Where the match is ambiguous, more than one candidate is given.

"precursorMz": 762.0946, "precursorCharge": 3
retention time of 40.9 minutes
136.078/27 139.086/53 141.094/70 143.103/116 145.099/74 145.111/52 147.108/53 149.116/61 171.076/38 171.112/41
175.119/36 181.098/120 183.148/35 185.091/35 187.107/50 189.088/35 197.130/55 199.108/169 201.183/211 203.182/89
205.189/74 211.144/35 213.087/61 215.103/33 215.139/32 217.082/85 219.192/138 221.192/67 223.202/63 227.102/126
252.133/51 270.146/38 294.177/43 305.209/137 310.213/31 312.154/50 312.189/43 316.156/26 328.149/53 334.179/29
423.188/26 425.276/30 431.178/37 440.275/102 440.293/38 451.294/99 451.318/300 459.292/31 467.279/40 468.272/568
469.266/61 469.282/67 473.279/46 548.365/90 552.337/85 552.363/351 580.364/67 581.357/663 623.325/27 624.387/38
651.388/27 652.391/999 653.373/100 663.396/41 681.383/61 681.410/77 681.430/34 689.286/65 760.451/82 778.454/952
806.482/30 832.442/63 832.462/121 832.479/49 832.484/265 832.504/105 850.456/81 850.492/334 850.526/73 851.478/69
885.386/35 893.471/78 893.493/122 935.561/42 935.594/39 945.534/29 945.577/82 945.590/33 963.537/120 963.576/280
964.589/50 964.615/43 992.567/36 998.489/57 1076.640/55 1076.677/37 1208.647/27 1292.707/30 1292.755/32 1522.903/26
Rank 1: (+304.21)-YIAPTILTDVDPETK(+304.21)
Posterior probability: 99%
PTMs: an iTRAQ 8-plex tag on the N-terminus and an iTRAQ 8-plex tag on K15; Formula: C90[13C]14H170N22[15N]2O32; Monoisotopic mass: 2283.2823 Da; Matched intensity: 63%; Order taken from the database: P4-T5, T8-D9
Fragment ions:
y1 451.32
y2 552.36
y3 681.41
y4 778.45
y5 893.49
y6 992.57
y8 1208.65
b1 468.27
b2 581.36
b3 652.39
b5 850.49
b6 963.58
b7 1076.68
b9 1292.76
y3-H2O 663.40
y4-H2O 760.45
b5-H2O 832.48
b6-H2O 945.58
a1 440.28
internal-PT-CO 171.11
internal-PT-H2O 181.10
internal-DP-CO 185.09
internal-DV-CO 187.11
internal-TD-CO 189.09
internal-TI-H2O 197.13
internal-PT 199.11
internal-DP 213.09
internal-DV 215.10
internal-TI 215.14
internal-TD 217.08
internal-PE 227.10
internal-APT-H2O 252.13
internal-APT 270.15
internal-VDP 312.15
internal-PTI 312.19
internal-PET 328.15
internal-PTIL 425.28
internal-TDVD 431.18
imm. Y 136.08

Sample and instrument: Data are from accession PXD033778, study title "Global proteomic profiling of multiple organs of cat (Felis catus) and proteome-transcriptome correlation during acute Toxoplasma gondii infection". The sample was taken from Felis catus. The digestion used trypsin. The mass spectrometer was TripleTOF 5600.